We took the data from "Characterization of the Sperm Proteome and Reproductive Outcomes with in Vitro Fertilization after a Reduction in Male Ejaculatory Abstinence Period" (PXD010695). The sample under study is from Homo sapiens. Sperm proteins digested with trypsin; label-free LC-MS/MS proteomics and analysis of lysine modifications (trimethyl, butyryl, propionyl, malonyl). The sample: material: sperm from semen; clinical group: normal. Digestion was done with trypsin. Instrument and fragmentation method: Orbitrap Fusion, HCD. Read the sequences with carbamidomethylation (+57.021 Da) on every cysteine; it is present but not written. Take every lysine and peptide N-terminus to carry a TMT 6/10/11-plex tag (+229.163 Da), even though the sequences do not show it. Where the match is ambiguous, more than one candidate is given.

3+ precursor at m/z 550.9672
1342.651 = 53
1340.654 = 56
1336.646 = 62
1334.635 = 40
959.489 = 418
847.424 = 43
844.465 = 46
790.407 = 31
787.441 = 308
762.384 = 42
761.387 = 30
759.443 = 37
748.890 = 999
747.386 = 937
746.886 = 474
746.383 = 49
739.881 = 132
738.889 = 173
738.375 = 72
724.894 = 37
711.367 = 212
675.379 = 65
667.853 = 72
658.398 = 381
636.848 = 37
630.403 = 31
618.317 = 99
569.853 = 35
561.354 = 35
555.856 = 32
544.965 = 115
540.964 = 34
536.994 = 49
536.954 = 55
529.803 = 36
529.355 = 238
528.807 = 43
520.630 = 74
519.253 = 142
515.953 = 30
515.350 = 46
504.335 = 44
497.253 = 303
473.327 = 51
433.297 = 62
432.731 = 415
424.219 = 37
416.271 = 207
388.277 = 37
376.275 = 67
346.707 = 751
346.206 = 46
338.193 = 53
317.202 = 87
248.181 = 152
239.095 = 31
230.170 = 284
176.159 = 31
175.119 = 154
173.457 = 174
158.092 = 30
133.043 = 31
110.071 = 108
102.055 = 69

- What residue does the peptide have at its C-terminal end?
  Arginine, R.

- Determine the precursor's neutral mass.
  Neutral mass = 3 × (m/z − 1.00728) = 1649.880 Da.

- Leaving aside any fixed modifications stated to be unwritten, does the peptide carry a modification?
  No, none.

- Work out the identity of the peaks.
  - y1, 175.119
- y3 2+, 346.707
- y5 2+, 432.731
- y6 2+, 497.253
- y8 2+, 618.317
- y9 2+, 667.853
- b1, 317.202
- b2, 416.271
- b3, 529.355
- b4, 658.398
- b5, 787.441
- b6, 844.465
- b7, 959.489
- b9 2+, 738.889
- y1-NH3, 158.092
- y2-NH3, 515.350
- y3-NH3, 675.379
- y3-NH3 2+, 338.193
- y4-NH3, 790.407
- y5-NH3, 847.424
- y5-NH3 2+, 424.219
- a2, 388.277
- a4, 630.403
- a5, 759.443
- precursor-H2O 3+, 544.965
- E immonium, 102.055
- C(cam) immonium, 133.043
- whole tag, 230.170

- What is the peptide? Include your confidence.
  SVIEEGDCKR, almost certain, 99%